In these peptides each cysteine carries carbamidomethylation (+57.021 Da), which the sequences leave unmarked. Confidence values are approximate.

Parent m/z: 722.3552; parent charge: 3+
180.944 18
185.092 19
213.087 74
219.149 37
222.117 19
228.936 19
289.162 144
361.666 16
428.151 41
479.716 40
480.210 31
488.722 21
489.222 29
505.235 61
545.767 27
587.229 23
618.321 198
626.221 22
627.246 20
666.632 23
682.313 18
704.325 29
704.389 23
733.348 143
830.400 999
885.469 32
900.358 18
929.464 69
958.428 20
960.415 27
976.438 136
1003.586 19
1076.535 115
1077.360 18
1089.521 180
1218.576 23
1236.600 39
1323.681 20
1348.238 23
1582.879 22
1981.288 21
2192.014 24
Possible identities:
#1 (+26)-FKETGDNTGIFVPDITDNR - 85%
PTMs: an acetaldehyde adduct on the N-terminus | Monoisotopic mass: 2164.0437 Da | Precursor error: +0.1 ppm | Share of listed intensity explained: 81% | Protein: Uncharacterized protein (NVIE_016740, A0A060HS03) | Residues: 385-403 | Organism: Nitrososphaera viennensis | Observed mass: 2164.044 Da | Residues whose order the peaks leave open: F1-D6, N7-G9, T16-D17, N18-R19
Peak annotations:
180.944 18 unknown
185.092 19 internal-PD-CO
213.087 74 internal-PD
219.149 37 unknown
222.117 19 unknown
228.936 19 unknown
289.162 144 y2
361.666 16 unknown
428.151 41 unknown
479.716 40 b9-H2O++
480.210 31 b9-NH3++
488.722 21 b9++
489.222 29 unknown
505.235 61 y4
545.767 27 unknown
587.229 23 unknown
618.321 198 y5
626.221 22 unknown
627.246 20 unknown
666.632 23 unknown
682.313 18 unknown
704.325 29 b6
704.389 23 unknown
733.348 143 y6
830.400 999 y7
885.469 32 unknown
900.358 18 unknown
929.464 69 y8
958.428 20 b9-H2O
960.415 27 unknown
976.438 136 b9
1003.586 19 unknown
1076.535 115 y9
1077.360 18 unknown
1089.521 180 b10
1218.576 23 b11-H2O
1236.600 39 b11
1323.681 20 unknown
1348.238 23 unknown
1582.879 22 unknown
1981.288 21 unknown
2192.014 24 unknown

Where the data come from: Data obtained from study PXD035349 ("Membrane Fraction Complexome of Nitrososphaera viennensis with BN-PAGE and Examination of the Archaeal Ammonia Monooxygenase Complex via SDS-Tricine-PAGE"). Origin (species): Nitrososphaera viennensis EN76. Conditions of this sample: strain: EN76; material: membrane fraction; medium: freshwater medium with ammonium chloride and pyruvate; setting: continuous bioreactor culture; extract: n-dodecyl-beta-D-maltoside solubilised membrane proteins, gel bands. Enzyme: trypsin. Spectrometer: Q Exactive HF. Fragments with a clear isotope pattern were recalculated as singly charged ions.